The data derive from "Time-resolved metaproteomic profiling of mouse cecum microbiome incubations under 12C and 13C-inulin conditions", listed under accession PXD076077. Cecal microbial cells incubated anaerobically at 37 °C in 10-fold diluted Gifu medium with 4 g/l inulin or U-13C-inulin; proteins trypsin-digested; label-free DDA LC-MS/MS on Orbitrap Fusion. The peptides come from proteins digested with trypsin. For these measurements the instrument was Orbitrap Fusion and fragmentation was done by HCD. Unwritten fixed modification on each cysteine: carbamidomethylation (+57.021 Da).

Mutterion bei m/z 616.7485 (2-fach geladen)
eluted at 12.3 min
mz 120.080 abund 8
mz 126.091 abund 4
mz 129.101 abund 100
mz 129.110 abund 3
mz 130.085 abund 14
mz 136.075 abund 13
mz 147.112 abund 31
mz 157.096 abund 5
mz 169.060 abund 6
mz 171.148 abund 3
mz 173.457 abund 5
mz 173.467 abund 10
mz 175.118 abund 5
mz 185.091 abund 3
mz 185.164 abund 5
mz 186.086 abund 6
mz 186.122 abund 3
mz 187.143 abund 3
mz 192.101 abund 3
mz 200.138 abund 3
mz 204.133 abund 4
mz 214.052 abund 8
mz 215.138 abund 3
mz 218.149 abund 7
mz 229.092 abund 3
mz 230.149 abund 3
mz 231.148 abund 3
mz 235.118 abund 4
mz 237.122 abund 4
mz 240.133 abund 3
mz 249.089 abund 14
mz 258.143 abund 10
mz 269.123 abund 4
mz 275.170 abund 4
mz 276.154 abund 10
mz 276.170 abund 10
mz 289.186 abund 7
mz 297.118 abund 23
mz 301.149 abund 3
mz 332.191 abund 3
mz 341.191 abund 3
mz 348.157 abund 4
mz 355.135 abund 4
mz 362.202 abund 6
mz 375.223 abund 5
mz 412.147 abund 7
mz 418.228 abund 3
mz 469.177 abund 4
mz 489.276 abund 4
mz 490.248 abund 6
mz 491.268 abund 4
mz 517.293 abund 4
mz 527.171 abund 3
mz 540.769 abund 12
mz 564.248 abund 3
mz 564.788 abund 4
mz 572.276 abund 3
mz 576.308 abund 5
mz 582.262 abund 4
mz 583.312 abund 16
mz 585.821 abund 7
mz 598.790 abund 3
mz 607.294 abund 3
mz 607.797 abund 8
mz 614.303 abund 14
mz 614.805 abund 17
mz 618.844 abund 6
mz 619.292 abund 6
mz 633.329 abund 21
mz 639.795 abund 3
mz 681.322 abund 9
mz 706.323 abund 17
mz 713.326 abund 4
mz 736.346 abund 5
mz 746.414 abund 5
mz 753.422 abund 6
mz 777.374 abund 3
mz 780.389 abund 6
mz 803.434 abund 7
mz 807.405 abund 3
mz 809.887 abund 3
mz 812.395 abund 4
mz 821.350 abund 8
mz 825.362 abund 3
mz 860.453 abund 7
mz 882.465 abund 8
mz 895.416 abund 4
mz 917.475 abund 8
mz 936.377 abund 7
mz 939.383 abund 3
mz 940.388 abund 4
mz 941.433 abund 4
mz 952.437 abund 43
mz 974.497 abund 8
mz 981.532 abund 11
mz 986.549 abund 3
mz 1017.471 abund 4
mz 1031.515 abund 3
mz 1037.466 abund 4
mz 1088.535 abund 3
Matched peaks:
  129.10 y1-H2O
  130.09 y1-NH3
  147.11 y1
  169.06 b2
  258.14 y2-H2O
  269.12 a3
  276.15 y2
  297.12 b3
  375.22 y3
  412.15 b4
  490.25 y4
  527.17 b5
  619.29 y5
  706.32 y6
  821.35 y7
  936.38 y8
Assignment: (pyro)-QGQDDSEDVEK
Confidence: 99%
Close rivals: -
Modified residues: cyclisation to pyroglutamate on the N-terminus
Chemical formula: C48H73N13O25
Theoretical neutral mass: 1231.4841 Da
Mass error: -1.3 ppm
Matched intensity: 34%
Measured neutral mass: 1231.482 Da